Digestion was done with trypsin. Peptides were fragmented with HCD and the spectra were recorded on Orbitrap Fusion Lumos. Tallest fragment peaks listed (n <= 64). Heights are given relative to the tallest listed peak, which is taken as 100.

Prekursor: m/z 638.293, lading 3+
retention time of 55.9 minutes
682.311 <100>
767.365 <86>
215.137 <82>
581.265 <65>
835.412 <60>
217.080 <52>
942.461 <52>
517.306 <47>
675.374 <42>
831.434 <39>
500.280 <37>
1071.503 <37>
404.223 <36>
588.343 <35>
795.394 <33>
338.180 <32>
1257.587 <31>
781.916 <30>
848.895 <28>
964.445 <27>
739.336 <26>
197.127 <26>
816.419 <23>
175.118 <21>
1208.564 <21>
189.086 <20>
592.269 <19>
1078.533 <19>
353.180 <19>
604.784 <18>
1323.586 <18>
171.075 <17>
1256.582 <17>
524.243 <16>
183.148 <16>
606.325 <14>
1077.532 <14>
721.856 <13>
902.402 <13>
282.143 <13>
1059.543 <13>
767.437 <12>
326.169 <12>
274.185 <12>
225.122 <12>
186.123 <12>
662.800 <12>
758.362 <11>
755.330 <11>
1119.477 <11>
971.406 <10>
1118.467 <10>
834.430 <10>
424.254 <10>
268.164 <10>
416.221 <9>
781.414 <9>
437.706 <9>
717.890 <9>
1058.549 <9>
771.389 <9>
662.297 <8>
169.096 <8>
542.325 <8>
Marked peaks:
- 175.12: y1
- 338.18: y2
- 524.24: y4
- 581.27: y5
- 682.31: y6
- 795.39: y7
- 942.46: y8
- 1071.50: y9
- 1208.56: y10
- 604.78: y10++
- 1323.59: y11
- 662.30: y11++
- 767.37: y13++
- 848.90: y14++
- 217.08: b2
- 971.41: b8
- 1118.47: b9
- 758.36: y13-H2O++
- 189.09: a2
- 197.13: internal-IT-H2O
- 215.14: internal-IT
- 326.17: internal-PLD
- 592.27: internal-PLDHE
- 739.34: internal-PLDHEF
- 662.80: y11++ 13C
- 1119.48: b9 13C
Putative peptide: TDYPLDHEFITGGEYR
Est. probability: 0.99
Other possibilities: nothing close
Mods: none; Calculated mass: 1911.8639 Da; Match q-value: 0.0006; Precursor neutral mass: 1911.857 Da; Peptide ends: one end was not made by the enzyme